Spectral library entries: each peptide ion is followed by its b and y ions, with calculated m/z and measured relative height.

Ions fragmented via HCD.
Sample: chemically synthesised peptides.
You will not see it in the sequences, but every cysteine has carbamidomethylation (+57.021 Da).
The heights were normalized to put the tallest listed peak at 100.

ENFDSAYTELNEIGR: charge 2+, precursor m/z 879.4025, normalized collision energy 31
175.119	12 (y1)
232.140	34 (y2)
244.093	51 (b2)
345.224	26 (y3)
391.161	7 (b3)
474.267	13 (y4)
506.188	2 (b4)
588.310	32 (y5)
593.220	3 (b5)
664.257	5 (b6)
701.394	42 (y6)
827.321	2 (b7)
830.437	39 (y7)
931.484	100 (y8)
1094.548	96 (y9)
1165.585	44 (y10)
1252.617	46 (y11)
1367.644	37 (y12)
1514.712	13 (y13)

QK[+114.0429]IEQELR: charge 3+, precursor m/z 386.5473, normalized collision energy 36
175.119	100 (y1)
288.203	80 (y2)
371.204	8 (b2)
417.246	46 (y3)
484.288	8 (b3)
545.304	23 (y4)
674.347	21 (y5)
787.431	16 (y6)

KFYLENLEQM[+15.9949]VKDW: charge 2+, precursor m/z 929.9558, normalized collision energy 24
205.097	2 (y1)
276.171	9 (b2)
320.124	6 (y2)
439.234	7 (b3)
448.219	36 (y3)
547.287	8 (y4)
552.318	10 (b4)
583.298	4 (b9(2+))
656.816	10 (b10(2+))
681.361	12 (b5)
694.323	7 (y5)
706.350	4 (b11(2+))
770.397	11 (b12(2+))
792.374	2 (y12(2+))
795.404	3 (b6)
822.381	11 (y6)
827.911	100 (b13(2+))
865.908	7 (y13(2+))
908.488	12 (b7)
951.424	12 (y7)
1037.530	14 (b8)
1064.508	4 (y8)
1165.589	6 (b9)
1178.551	7 (y9)
1307.594	6 (y10)
1312.624	6 (b10)
1411.693	15 (b11)
1420.678	3 (y11)
1583.741	3 (y12)

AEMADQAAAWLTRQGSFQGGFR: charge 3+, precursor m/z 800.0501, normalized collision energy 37
175.119	30 (y1)
201.087	100 (b2)
322.187	2 (y2)
332.127	22 (b3)
379.209	4 (y3)
403.165	6 (b4)
436.230	9 (y4)
518.192	3 (b5)
564.289	7 (y5)
570.289	2 (y10(2+))
620.813	11 (y11(2+))
677.355	20 (y12(2+))
711.357	6 (y6)
770.394	27 (y13(2+))
798.389	7 (y7)
805.913	36 (y14(2+))
841.432	66 (y15(2+))
855.411	19 (y8)
876.950	64 (y16(2+))
940.979	83 (y17(2+))
983.469	23 (y9)
998.493	53 (y18(2+))
1034.011	54 (y19(2+))
1038.981	2 (b20(2+))
1099.532	31 (y20(2+))

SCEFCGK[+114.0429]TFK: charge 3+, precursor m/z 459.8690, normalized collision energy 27
147.113	45 (y1)
248.070	77 (b2)
294.181	34 (y2)
319.187	11 (y4(2+))
347.698	7 (y5(2+))
377.113	52 (b3)
395.229	56 (y3)
427.713	33 (y6(2+))
501.247	29 (y7(2+))
524.181	25 (b4)
565.769	13 (y8(2+))
637.367	50 (y4)
645.784	21 (y9(2+))
684.212	5 (b5)
694.388	100 (y5)
854.419	45 (y6)
1001.487	15 (y7)

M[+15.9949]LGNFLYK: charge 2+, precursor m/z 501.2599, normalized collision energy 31
147.113	36 (y1)
261.127	14 (b2)
310.176	57 (y2)
318.148	2 (b3)
423.260	15 (y3)
570.329	10 (y4)
579.260	8 (b5)
684.372	9 (y5)
692.344	2 (b6)
741.393	100 (y6)
854.477	23 (y7)

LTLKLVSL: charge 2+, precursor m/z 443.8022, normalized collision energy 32
132.102	93 (y1)
215.139	57 (b2)
219.134	100 (y2)
431.286	9 (y4)
456.318	53 (b4)
559.381	52 (y5)
569.402	37 (b5)
668.471	25 (b6)
672.465	66 (y6)
755.503	21 (b7)
773.513	35 (y7)

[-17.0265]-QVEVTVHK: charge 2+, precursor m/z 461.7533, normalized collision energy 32
147.113	16 (y1)
211.108	42 (b2)
242.648	2 (y4(2+))
284.172	65 (y2)
340.150	41 (b3)
356.703	9 (y6(2+))
383.240	21 (y3)
439.219	5 (b4)
484.288	100 (y4)
540.266	6 (b5)
583.356	45 (y5)
712.399	22 (y6)

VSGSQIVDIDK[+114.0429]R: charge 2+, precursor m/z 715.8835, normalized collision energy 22
175.119	10 (y1)
331.161	10 (b4)
417.257	46 (y2)
459.220	15 (b5)
532.284	30 (y3)
572.304	52 (b6)
622.833	29 (y10(2+))
645.368	20 (y4)
666.349	43 (y11(2+))
671.372	29 (b7)
760.395	69 (y5)
786.399	20 (b8)
859.463	100 (y6)
972.547	68 (y7)
1014.510	23 (b10)

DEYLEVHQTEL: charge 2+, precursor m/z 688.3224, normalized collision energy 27
132.102	19 (y1)
245.077	100 (b2)
261.145	6 (y2)
362.192	2 (y3)
408.140	68 (b3)
484.756	3 (y8(2+))
490.251	4 (y4)
521.224	11 (b4)
558.254	3 (b9(2+))
566.288	9 (y9(2+))
627.310	28 (y5)
650.267	10 (b5)
726.378	23 (y6)
749.335	3 (b6)
855.421	46 (y7)
886.394	6 (b7)
968.505	36 (y8)
1014.453	7 (b8)
1115.500	17 (b9)
1131.568	23 (y9)
1244.543	11 (b10)

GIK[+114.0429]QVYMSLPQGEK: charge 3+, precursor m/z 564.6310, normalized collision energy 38
147.113	8 (y1)
171.113	3 (b2)
276.155	1 (y2)
279.648	7 (y5(2+))
333.177	18 (y3)
413.251	10 (b3)
461.235	7 (y4)
541.309	5 (b4)
558.288	100 (y5)
640.378	14 (b5)
671.372	11 (y6)
758.404	25 (y7)
803.441	6 (b6)
889.445	14 (y8)
934.482	1 (b7)
1021.514	2 (b8)
1052.508	3 (y9)

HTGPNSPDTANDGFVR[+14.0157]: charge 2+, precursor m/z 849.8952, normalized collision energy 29
189.135	13 (y1)
239.114	100 (b2)
296.135	12 (b3)
492.293	52 (y4)
507.231	5 (b5)
553.267	4 (y10(2+))
594.263	13 (b6)
702.331	21 (y13(2+))
721.363	5 (y6)
730.842	44 (y14(2+))
781.366	31 (y15(2+))
792.400	5 (y7)
806.343	17 (b8)
893.448	38 (y8)
1105.527	72 (y10)
1192.559	20 (y11)
1207.497	18 (b12)
1306.602	6 (y12)
1403.655	20 (y13)
1460.676	70 (y14)
1510.656	3 (b15)
1561.724	14 (y15)

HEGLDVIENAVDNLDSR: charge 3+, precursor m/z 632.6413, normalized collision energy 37
175.119	12 (y1)
262.151	87 (y2)
267.109	20 (b2)
324.130	4 (b3)
377.178	12 (y3)
382.701	3 (b7(2+))
437.214	9 (b4)
447.222	2 (b8(2+))
490.262	7 (y4)
539.762	6 (b10(2+))
552.241	52 (b5)
604.305	45 (y5)
623.307	24 (y11(2+))
651.310	100 (b6)
719.332	70 (y6)
764.394	36 (b7)
818.400	43 (y7)
889.437	13 (y8)
893.436	21 (b8)
1003.480	16 (y9)
1007.479	7 (b9)
1078.516	6 (b10)
1132.523	8 (y10)